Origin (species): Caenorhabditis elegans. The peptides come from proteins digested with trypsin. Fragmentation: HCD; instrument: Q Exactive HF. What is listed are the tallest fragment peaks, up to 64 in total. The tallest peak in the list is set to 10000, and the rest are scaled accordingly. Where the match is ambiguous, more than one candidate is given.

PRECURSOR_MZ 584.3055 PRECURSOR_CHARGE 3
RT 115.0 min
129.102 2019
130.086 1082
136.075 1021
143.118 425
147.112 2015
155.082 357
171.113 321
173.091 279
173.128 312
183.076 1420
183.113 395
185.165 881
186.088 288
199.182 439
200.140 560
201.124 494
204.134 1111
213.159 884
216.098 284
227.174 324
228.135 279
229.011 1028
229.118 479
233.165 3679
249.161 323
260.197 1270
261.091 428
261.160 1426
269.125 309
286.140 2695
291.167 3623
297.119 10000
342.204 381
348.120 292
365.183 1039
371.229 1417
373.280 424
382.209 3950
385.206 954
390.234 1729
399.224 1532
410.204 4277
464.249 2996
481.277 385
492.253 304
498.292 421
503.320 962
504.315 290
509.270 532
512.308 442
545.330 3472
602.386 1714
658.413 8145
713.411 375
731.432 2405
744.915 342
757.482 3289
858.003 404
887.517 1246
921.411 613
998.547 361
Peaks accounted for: y1 at 147.112 | y2 at 204.134 | y3 at 291.167 | y4 at 390.234 | y5 at 503.320 | y6 at 602.386 | y7 at 731.432 | y9 at 887.517 | b2 at 261.160 | b9 at 921.411 | y1-H2O at 129.102 | y1-NH3 at 130.086 | y7-H2O at 713.411 | y10-NH3 at 998.547 | a2 at 233.165 | SGA internal at 216.098 | GVE internal at 286.140 | EVI internal at 342.204 | MES internal at 348.120 | GVEV internal at 385.206
Best match: FIMESGAQGVEVIVSGK (near certain, 99%)
PTMs: none | Molecular formula: C77H127N19O25S | Precursor error: -1.4 ppm | Explained intensity: 34% | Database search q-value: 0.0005 | Protein: Small ribosomal subunit protein uS3 (rps-3, P48152) | Taxon: Caenorhabditis elegans | Neutral mass: 1749.895 Da | Residues whose order the peaks leave open: F1-I2, M3-Q8